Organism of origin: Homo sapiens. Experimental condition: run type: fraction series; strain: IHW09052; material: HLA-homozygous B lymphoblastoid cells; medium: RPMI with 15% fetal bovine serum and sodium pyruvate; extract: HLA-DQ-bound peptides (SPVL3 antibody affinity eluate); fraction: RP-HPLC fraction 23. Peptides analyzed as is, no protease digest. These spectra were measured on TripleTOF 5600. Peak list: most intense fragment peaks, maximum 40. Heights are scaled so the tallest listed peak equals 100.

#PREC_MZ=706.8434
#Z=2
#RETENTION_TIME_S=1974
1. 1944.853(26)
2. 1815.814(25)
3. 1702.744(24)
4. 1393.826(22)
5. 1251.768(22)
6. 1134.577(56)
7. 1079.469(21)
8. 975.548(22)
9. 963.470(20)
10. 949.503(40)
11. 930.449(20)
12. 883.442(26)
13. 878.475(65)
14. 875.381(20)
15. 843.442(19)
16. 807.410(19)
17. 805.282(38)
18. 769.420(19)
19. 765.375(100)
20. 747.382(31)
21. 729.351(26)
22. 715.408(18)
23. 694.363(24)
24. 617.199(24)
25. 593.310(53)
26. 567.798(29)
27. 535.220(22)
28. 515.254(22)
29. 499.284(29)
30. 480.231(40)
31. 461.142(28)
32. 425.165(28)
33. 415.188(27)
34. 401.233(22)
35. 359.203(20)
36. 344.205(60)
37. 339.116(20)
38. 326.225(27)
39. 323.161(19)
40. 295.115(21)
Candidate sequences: {"DHGGIITAIAQGME": "probable"}
Modified residues: none
Formula: C59H97N17O21S
Precursor mass error: -3.1 ppm
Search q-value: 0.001
Organism: Homo sapiens
Precursor neutral mass: 1411.672 Da
Order not shown by the fragments: D1-I6, Q11-G12, M13-E14
Labelled peaks:
535.220  y5+
593.310  b6+
694.363  b7+
765.375  b8+
878.475  b9+
949.503  b10+
1134.577  b12+
567.798  b12++
747.382  b8-H2O+